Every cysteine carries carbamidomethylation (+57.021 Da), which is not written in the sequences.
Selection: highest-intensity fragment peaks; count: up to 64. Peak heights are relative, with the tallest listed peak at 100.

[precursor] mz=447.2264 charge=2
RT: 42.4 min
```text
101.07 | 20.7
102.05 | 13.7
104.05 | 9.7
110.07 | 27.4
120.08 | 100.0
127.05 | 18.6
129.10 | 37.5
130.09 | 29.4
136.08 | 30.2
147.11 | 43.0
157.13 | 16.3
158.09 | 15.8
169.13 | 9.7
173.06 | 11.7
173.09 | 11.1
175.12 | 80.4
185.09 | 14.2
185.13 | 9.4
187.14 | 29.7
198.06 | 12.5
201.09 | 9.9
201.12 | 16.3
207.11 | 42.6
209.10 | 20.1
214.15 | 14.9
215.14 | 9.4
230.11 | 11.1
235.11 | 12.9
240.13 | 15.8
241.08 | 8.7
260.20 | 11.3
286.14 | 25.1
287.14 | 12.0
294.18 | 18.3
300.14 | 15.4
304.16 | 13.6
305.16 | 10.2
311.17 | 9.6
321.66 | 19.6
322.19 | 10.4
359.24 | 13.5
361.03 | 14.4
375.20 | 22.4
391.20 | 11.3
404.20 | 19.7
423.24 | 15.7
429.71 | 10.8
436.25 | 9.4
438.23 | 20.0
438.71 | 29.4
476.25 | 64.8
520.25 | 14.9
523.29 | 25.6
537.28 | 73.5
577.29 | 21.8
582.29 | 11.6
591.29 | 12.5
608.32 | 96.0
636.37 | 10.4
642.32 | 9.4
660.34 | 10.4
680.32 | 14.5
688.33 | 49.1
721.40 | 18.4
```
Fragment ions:
175.12 → y1 +R
322.19 → y2 +F
423.24 → y3 +T
537.28 → y4 +N
608.32 → y5 +A
721.40 → y6 +L
173.06 → b2 +GD
286.14 → b3 +L
158.09 → y1-17
305.16 → y2-17
520.25 → y4-17
591.29 → y5-17
438.71 → parent-17^2+
287.14 → int ANT
120.08 → imm. F
Best hit: GDLANTFR
Chance of being right: 0.99
PTMs: none | Elemental formula: C38H60N12O13 | Error: -2.3 ppm | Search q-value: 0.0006 | Taxon: Homo sapiens

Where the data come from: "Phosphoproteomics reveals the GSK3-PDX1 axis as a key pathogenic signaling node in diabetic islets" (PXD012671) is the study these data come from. The study covers Homo sapiens and Mus musculus. Experimental condition: material: pancreatic islets. Proteins were proteolysed with trypsin. The spectra come from Q Exactive, and fragmentation was by HCD.